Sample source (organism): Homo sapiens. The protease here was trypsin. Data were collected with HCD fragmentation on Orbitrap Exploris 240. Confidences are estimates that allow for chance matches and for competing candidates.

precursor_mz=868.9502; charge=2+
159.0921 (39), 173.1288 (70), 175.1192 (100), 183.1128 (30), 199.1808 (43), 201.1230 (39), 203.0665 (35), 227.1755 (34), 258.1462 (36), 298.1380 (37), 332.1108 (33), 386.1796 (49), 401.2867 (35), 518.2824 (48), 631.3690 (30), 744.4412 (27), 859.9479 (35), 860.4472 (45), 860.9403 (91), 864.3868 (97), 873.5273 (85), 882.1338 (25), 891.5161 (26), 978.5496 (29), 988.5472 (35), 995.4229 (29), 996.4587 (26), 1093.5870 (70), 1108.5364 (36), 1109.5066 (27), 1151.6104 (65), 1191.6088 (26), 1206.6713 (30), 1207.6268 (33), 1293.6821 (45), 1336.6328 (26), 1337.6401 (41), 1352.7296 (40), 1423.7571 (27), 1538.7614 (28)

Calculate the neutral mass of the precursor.
It comes to 1735.886 Da, via (m/z − 1.00728) × 2.

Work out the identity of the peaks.
* 175.12 = y1+
* 864.39 = b7+
* 873.53 = y7+
* 1151.61 = y9+
* 386.18 = b3+
* 860.45 = prec-NH3++
* 1337.64 = b11+ iso1
* 988.55 = y8+
* 401.29 = y3+
* 859.95 = prec-H2O++
* 995.42 = b8+
* 1336.63 = b11+

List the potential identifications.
{"NRDTVYDMLVEILR": "99%"}

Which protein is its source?
Unconventional myosin-Vc (MYO5C, Q9NQX4), residues 566 to 579.

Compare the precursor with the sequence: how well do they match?
The theoretical value, m/z 868.9536, yields a relative error of -3.9 ppm.